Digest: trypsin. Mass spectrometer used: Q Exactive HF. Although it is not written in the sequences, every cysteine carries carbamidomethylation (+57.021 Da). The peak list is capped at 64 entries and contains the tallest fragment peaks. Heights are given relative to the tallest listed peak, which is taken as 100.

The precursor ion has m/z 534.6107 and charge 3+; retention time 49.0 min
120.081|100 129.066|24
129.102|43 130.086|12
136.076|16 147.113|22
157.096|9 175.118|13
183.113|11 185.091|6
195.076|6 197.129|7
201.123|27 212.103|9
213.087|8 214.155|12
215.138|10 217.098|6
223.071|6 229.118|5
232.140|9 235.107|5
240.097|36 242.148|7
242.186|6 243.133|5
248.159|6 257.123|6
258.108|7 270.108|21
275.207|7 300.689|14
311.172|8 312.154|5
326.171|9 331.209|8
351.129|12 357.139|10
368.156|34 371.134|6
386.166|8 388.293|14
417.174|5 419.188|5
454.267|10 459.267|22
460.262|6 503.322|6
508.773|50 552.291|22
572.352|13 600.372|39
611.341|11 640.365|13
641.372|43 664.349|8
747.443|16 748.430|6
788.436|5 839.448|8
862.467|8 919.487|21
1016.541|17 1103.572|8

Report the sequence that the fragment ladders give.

The precursor appears at m/z 534.6107 with charge 3+; its neutral mass is 1600.810 Da.

With water plus a proton (19.018) as the starting point, the y ladder from the C-terminus reads:
y1 147.113: +128.095 = K
y2 275.207: +128.094 = K
y3 388.293: +113.086 = L/I
y4 503.322: +115.029 = D
y5 600.372: +97.050 = P
y6 747.443: +147.071 = F
y7 862.467: +115.024 = D
y8 919.487: +57.020 = G
y9 1016.541: +97.054 = P
y10 1103.572: +87.031 = S
How far from the last y ion to MH+? 498.25 = residues not identified by this step

b-ion ladder, read starting at the N-terminus, from a single proton (1.007):
b2 258.108: +257.101 = maybe A + W, or C(+57.02) + P, or E + Q; order not shown
b3 386.166: +128.058 = Q

Between the cleavages of b 386.166 and y 1103.572, by the precursor mass: 113.09 = L/I

Putting the steps together: (257.101 Da)QLSPGDFPDLKK. This is not a full sequence. Any L could be I.

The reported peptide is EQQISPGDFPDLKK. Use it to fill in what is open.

Gap 257.101 -> EQ (257.101)
The whole peptide comes to 1600.810 Da, against 1600.810 measured.

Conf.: 99%
Ion assignments: y1 = 147.113, y2 = 275.207, y3 = 388.293, y4 = 503.322, y5 = 600.372, y5++ = 300.689, y6 = 747.443, y7 = 862.467, y8 = 919.487, y9 = 1016.541, y9++ = 508.773, y10 = 1103.572, y10++ = 552.291, b2 = 258.108, b3 = 386.166, y1-H2O = 129.102, y1-NH3 = 130.086, y12-NH3++ = 664.349, b2-H2O = 240.097, b3-H2O = 368.156, int(SP-CO) = 157.096, int(IS-H2O) = 183.113, int(SP) = 185.091, int(IS) = 201.123, int(PD) = 213.087, int(QI-CO) = 214.155, int(DL) = 229.118, int(QI) = 242.148, int(LK) = 242.186, int(QQ) = 257.123, int(PGD) = 270.108, int(PDL) = 326.171, int(SPGD) = 357.139, int(PGDF) = 417.174, int(PDLK) = 454.267, immonium F = 120.081